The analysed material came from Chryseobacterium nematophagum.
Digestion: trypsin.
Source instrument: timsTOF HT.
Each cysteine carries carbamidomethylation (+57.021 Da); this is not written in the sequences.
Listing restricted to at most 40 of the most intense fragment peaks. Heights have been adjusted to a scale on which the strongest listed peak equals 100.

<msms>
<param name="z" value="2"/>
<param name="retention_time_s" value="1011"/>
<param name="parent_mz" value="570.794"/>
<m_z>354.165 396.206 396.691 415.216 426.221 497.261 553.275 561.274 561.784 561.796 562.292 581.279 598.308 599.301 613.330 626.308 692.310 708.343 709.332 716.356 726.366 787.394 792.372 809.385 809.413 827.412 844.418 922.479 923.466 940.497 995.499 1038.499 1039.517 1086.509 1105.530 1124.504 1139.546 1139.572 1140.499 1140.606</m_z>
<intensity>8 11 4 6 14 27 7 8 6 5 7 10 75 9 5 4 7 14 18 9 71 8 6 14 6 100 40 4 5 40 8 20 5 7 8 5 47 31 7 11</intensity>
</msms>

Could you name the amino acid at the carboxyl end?
Residue: arginine (R).

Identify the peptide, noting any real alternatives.
- EALTQTANHR 99%

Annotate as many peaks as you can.
415.216 [b4]; 426.221 [y3]; 497.261 [y4]; 561.784 [p-H2O^2+]; 581.279 [y5-NH3]; 598.308 [y5]; 626.308 [b6-H2O]; 709.332 [y6-NH3]; 726.366 [y6]; 827.412 [y7]; 922.479 [y8-H2O]; 923.466 [y8-NH3]; 940.497 [y8]

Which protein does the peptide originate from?
Elongation factor G (fusA, A0A3M7LG00), residues 496 to 505.